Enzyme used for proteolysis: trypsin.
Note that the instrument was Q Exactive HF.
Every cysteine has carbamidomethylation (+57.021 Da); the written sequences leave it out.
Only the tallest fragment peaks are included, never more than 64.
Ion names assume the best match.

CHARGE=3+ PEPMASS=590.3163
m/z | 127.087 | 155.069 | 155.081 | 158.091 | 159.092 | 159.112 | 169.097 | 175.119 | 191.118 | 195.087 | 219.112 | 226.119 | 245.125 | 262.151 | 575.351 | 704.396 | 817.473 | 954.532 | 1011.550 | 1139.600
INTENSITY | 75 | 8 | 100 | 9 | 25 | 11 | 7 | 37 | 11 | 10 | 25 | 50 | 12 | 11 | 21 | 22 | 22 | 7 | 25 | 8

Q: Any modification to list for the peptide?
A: None to report.

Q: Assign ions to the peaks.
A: 175.119 [y1+], 262.151 [y2+], 575.351 [y5+], 704.396 [y6+], 817.473 [y7+], 954.532 [y8+], 1011.550 [y9+], 1139.600 [y10+], 155.081 [b2+], 226.119 [b3+], 158.091 [y1-NH3+], 245.125 [y2-NH3+], 127.087 [a2+], 169.097 [internal PA], 191.118 [internal AF-CO], 195.087 [internal GH], 219.112 [internal AF]

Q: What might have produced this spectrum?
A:
- GPAFASVQGHLESILSR (99%)

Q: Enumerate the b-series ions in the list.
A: b2 and b3.

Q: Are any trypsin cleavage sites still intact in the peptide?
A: Count: 0.